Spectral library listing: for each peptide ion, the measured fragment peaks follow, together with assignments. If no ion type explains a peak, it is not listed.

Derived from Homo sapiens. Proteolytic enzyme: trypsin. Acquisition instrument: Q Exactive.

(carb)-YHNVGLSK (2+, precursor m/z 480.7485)
BEGIN PEAKS
Peak: 129.102 / 9.3 "y1-H2O"
Peak: 136.076 / 5.9 "Imm-Y"
Peak: 147.113 / 8.2 "y1"
Peak: 214.118 / 8.1 "internal NV"
Peak: 216.134 / 5.5 "y2-H2O"
Peak: 234.145 / 16.3 "y2"
Peak: 252.109 / 7.7 "internal HN"
Peak: 271.139 / 7.0 "internal NVG"
Peak: 344.134 / 9.2 "b2"
Peak: 377.714 / 58.4 "y7++"
Peak: 404.248 / 15.1 "y4"
Peak: 441.151 / 8.3 "b3-NH3"
Peak: 458.178 / 18.5 "b3"
Peak: 472.237 / 8.4 "precursor-NH3++"
Peak: 503.318 / 18.3 "y5"
Peak: 597.243 / 15.7 "b5-NH3"
Peak: 614.266 / 24.1 "b5"
Peak: 617.361 / 100.0 "y6"
Peak: 754.420 / 29.5 "y7"
END PEAKS
Confidence: probable, 90%

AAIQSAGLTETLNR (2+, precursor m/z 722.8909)
BEGIN PEAKS
Peak: 175.119 / 2.4 "y1"
Peak: 242.150 / 1.6 "internal IQ"
Peak: 256.166 / 1.3 "b3"
Peak: 503.294 / 4.2 "y4"
Peak: 586.306 / 5.3 "y11-H2O++"
Peak: 632.337 / 5.0 "y5"
Peak: 733.383 / 23.7 "y6"
Peak: 846.472 / 10.0 "y7"
Peak: 903.490 / 65.9 "y8"
Peak: 974.528 / 46.8 "y9"
Peak: 1061.559 / 100.0 "y10"
Peak: 1172.595 / 18.0 "y11-NH3"
Peak: 1189.614 / 35.9 "y11"
END PEAKS
Confidence: secure, 99%